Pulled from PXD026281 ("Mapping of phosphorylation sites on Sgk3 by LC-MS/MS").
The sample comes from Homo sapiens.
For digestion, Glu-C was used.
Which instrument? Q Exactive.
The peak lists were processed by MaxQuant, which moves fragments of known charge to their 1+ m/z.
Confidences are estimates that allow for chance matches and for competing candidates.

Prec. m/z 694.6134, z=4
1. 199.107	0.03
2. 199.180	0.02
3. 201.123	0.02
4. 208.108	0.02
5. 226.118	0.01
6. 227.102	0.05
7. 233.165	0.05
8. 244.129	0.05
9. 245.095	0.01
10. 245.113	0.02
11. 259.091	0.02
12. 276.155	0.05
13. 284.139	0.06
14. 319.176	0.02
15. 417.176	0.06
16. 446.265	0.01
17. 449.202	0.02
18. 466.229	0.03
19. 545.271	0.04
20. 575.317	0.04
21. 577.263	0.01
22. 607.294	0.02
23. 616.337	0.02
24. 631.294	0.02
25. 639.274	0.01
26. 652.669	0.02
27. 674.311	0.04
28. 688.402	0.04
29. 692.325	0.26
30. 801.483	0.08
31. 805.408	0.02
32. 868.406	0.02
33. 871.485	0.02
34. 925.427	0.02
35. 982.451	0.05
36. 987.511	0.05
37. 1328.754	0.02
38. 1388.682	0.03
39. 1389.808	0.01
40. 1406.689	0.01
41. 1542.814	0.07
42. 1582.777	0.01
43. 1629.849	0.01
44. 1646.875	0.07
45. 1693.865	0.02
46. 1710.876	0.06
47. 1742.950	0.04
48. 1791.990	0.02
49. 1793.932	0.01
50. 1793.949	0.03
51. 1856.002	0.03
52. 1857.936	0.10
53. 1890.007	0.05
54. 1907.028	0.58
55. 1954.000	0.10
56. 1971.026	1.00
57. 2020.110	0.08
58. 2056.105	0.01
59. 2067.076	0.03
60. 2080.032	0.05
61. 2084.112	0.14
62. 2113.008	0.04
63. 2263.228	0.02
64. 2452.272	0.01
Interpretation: LFKM(+15.99)RAKLFRFASENDLPEW(+3.99)KE
Posterior probability: 40%
Observed mass: 2774.424 Da
Ion assignments:
199.11 → PE-CO internal
227.10 → PE internal
233.17 → a2
276.16 → y2
319.18 → W(+3.99)K internal
417.18 → PEW(+3.99) internal
446.27 → b7^2
449.20 → y3-NH3
466.23 → y3
545.27 → PEW(+3.99)K internal
577.26 → y4-H2O
674.31 → y5-H2O
692.33 → y5
805.41 → y6
871.49 → b14^2
1791.99 → b15-CH4SO
1856.00 → b15
1907.03 → b16-CH4SO
1954.00 → b16-NH3
1971.03 → b16
2020.11 → b17-CH4SO
2056.11 → a17
2067.08 → b17-NH3
2084.11 → b17